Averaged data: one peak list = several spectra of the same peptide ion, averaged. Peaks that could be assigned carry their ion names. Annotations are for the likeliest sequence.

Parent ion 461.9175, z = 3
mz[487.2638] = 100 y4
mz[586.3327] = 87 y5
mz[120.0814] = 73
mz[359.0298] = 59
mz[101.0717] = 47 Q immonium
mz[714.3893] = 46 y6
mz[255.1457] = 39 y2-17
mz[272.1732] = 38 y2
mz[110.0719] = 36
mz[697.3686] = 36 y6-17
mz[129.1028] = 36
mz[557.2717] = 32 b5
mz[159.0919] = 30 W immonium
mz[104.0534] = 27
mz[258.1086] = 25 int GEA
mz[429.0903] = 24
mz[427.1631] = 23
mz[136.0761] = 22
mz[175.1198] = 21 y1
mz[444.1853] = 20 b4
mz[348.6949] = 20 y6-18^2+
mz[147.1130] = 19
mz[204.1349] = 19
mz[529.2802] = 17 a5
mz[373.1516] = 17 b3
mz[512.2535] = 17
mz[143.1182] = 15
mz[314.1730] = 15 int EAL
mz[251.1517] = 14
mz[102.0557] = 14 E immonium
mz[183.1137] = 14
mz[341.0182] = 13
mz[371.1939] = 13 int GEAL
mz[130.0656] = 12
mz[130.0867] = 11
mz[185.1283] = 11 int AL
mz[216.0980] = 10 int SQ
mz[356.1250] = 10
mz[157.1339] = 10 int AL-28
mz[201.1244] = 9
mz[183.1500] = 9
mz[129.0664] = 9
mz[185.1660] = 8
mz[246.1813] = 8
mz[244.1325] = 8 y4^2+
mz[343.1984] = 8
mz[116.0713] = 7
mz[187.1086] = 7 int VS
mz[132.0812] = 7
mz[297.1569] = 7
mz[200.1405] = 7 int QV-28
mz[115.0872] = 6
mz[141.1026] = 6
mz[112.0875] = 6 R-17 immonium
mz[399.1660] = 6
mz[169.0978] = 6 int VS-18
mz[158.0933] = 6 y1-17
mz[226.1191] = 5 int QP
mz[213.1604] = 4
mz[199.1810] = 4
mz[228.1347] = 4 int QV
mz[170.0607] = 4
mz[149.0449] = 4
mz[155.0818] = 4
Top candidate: WGEALIQVSQPR - very high, 99%
Molecular formula: C62H98N18O18; Intensity explained: 56%; Backbone bonds with an ion: 8 of 11; Species: Escherichia coli

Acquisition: Origin (species): Escherichia coli. Fragmentation = HCD.